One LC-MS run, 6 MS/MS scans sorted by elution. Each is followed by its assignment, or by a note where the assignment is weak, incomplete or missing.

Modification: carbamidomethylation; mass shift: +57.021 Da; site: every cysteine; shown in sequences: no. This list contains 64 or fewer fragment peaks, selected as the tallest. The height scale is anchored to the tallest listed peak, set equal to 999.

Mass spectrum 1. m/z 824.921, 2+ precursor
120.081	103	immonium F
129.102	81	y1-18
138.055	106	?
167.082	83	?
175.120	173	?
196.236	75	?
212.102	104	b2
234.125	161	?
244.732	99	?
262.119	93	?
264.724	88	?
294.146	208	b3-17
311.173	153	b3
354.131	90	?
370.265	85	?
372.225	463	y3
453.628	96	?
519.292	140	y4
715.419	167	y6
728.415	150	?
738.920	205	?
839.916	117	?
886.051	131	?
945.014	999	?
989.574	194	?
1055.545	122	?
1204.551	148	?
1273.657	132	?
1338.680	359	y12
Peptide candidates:
  NPVSNSFSTPVFPQK: good, 90%
Modified residues: none
Chemical formula: C75H113N19O23
Protein: SLAM family member 7 (Slamf7, Q8BHK6)
Measured neutral mass: 1647.827 Da

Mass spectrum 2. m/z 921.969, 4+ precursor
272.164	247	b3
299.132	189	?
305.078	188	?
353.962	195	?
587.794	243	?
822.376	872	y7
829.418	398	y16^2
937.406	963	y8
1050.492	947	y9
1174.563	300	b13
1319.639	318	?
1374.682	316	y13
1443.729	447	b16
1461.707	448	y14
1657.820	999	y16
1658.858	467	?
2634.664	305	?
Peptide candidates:
  LASPSGSTSSGLEVVAPEVTSAPVSGPGILDDSATICR: tentative, 60%
Measured neutral mass: 3683.847 Da

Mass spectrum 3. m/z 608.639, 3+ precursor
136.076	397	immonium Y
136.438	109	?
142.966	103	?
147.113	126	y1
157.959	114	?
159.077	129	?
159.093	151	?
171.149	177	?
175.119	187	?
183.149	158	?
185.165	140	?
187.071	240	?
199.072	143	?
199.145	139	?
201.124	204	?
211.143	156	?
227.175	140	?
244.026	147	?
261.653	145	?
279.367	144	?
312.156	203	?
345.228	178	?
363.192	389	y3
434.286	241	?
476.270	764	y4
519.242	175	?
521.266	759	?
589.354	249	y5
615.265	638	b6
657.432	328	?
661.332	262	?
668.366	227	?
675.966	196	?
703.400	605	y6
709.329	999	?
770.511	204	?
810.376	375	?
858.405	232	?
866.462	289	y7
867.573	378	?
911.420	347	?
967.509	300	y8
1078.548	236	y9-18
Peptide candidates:
  EDIDAAIETYNLLSEK: firm, 99%
Modified residues: none
Chemical formula: C79H126N18O31
Protein: Ribonucleoside-diphosphate reductase large subunit (Rrm1, P07742)
Measured neutral mass: 1822.895 Da

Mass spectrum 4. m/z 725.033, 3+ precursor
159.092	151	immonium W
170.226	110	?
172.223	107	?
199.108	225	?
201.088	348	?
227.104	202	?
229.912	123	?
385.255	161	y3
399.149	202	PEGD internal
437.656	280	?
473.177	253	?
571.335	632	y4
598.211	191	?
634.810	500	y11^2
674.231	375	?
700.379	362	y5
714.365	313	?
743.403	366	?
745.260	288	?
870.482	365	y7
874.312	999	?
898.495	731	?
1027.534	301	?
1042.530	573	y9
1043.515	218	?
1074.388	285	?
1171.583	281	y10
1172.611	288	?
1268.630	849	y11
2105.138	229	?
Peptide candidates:
  QVFTWSGVPEGDGLEWPIR: good, 90%
Modified residues: none
Chemical formula: C101H145N25O29
Protein: Palmitoyltransferase ZDHHC6 (Zdhhc6, Q9CPV7)
Measured neutral mass: 2172.077 Da

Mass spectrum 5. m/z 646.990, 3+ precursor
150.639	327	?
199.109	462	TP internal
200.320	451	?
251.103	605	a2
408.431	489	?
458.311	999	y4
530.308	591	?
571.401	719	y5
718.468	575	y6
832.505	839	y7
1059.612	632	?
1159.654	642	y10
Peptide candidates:
  DYTGEDVTPENFLAVLR: good, 90%
Modified residues: none
Chemical formula: C86H131N21O30
Protein: Legumain (Lgmn, O89017)
Measured neutral mass: 1937.948 Da

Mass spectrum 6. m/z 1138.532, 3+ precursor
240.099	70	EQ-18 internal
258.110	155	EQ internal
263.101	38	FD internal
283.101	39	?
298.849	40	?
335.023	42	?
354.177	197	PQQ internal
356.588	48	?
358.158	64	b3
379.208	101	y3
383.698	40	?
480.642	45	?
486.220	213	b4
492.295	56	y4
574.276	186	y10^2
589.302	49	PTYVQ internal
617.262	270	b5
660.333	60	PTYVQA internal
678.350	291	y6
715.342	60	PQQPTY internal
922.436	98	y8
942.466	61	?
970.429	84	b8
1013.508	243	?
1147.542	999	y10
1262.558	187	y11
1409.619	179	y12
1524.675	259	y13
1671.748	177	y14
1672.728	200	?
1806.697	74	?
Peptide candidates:
  DIEQMPQQPTYVQALFDFDPQEDGELGFR: good, 90%
Modified residues: none
Chemical formula: C152H221N37O51S
Protein: Growth factor receptor-bound protein 2 (Grb2, Q60631)
Measured neutral mass: 3412.574 Da

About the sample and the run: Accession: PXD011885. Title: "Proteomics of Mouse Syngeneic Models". Species of origin: Mus musculus. Digested with trypsin. Acquired on Q Exactive with HCD.